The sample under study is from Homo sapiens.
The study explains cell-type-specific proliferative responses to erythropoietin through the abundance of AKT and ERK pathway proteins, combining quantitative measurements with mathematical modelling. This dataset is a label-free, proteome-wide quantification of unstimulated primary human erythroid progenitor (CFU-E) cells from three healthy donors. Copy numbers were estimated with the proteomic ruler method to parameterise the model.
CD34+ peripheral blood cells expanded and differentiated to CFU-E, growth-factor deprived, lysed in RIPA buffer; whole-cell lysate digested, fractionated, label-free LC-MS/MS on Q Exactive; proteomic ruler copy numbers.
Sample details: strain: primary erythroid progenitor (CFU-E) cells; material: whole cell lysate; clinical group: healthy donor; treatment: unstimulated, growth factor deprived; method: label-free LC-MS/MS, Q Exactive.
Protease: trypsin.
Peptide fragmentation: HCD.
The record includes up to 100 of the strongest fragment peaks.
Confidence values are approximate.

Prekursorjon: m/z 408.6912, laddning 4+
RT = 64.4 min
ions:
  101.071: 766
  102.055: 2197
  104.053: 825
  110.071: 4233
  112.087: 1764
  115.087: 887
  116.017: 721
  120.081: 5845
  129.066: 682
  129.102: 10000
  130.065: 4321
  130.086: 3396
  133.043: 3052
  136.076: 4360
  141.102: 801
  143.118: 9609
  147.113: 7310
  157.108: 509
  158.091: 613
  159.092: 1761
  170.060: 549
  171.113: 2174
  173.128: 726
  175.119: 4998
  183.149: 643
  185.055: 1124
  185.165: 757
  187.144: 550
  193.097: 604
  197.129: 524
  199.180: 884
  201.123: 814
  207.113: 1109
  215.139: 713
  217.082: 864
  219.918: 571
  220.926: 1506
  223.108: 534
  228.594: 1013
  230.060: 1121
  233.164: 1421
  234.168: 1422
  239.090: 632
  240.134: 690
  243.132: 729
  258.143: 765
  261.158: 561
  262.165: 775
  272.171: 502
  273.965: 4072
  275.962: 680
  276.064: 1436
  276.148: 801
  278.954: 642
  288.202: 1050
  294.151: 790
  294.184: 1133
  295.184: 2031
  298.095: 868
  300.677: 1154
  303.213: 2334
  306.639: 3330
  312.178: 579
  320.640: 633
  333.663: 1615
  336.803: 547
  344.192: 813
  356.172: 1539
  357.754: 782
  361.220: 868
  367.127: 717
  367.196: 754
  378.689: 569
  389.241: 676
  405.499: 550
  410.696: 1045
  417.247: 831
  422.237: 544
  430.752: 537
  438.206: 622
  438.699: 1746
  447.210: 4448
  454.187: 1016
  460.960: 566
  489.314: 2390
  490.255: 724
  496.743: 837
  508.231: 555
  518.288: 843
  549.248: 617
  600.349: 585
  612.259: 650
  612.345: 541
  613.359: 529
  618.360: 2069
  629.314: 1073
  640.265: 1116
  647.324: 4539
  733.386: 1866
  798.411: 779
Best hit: GVHC(cam)WVC(cam)DESVRK
Probability correct: 99%
Elemental formula: C68H106N22O21S2
Calculated monoisotopic mass: 1630.7344 Da
Protein's organism: Homo sapiens
Peak annotations: 147.113 -> y1; 303.213 -> y2; 489.314 -> y4; 618.360 -> y5; 733.386 -> y6; 367.196 -> y6^2+; 447.210 -> y7^2+; 496.743 -> y8^2+; 294.151 -> b3; 454.187 -> b4; 640.265 -> b5; 320.640 -> b5^2+; 130.086 -> y1-NH3; 600.349 -> y5-H2O; 300.677 -> y5-H2O^2+; 438.206 -> y7-H2O^2+; 438.699 -> y7-NH3^2+; 276.148 -> b3-H2O; 129.102 -> a2; 102.055 -> immonium E; 110.071 -> immonium H; 112.087 -> immonium R-NH3; 133.043 -> immonium C(cam); 159.092 -> immonium W